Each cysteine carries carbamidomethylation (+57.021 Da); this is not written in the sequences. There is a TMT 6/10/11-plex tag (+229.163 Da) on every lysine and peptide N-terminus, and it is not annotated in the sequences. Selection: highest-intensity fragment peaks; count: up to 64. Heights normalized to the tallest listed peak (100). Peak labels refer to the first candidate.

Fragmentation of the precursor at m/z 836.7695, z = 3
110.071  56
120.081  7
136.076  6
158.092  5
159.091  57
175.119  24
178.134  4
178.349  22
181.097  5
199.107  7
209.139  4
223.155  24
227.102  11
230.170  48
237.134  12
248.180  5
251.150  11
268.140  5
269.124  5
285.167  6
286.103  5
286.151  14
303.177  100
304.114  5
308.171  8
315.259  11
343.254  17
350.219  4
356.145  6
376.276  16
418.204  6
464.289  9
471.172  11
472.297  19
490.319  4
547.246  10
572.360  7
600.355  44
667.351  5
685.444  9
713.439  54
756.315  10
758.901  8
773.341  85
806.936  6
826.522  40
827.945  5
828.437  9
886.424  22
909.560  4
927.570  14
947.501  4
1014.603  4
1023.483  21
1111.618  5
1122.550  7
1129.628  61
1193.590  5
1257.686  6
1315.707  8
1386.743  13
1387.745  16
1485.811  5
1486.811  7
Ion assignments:
  175.119 y1 +R
  303.177 y2 +Q
  418.204 y3 +D
  547.246 y4 +E
  773.341 y6 +PE
  886.424 y7 +I
  1023.483 y8 +H
  1122.550 y9 +V
  1193.590 y10 +A
  343.254 b1 +I
  472.297 b2 +E
  600.355 b3 +Q
  713.439 b4 +L
  826.522 b5 +L
  927.570 b6 +T
  1014.603 b7 +S
  1129.628 b8 +D
  1315.707 b9 +W
  1386.743 b10 +A
  1485.811 b11 +V
  158.092 y1-NH3
  285.167 y2-H2O
  286.151 y2-NH3
  756.315 y6-NH3
  909.560 b6-H2O
  1111.618 b8-H2O
  315.259 a1
  572.360 a3
  685.444 a4
  199.107 int PE-CO
  209.139 int VH-CO
  223.155 int HI-CO
  227.102 int PE
  237.134 int VH
  251.150 int HI
  286.103 int TSD-H2O
  304.114 int TSD
  308.171 int AVH
  350.219 int VHI
  356.145 int PEE
  471.172 int PEED
  110.071 imm(H)
  159.091 imm(W)
  230.170 tag ion
  1387.745 b10+i
  1486.811 b11+i
Best hit: IEQLLTSDWAVHIPEEDQR - 99%
Modified residues: only the fixed ones | Chemical formula: C108[13C]4H175N28[15N]O36 | Mass error: +0.3 ppm | Cleavages seen: 17 of 18 | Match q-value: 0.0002 | Source protein: Uncharacterized protein CXorf38 (CXorf38, Q8TB03) | Location: 205-223 | Species: Homo sapiens | Observed mass: 2507.287 Da | Stretches of unproven order: P14-E15

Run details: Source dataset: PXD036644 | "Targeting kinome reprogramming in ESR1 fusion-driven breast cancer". Species in the dataset: Homo sapiens and Mus musculus. Experimental condition: material: patient-derived xenograft tumor; clinical group: ER-positive breast cancer; fraction: 05. The digesting enzyme was trypsin. MS2 spectra: HCD, acquired on LTQ Orbitrap.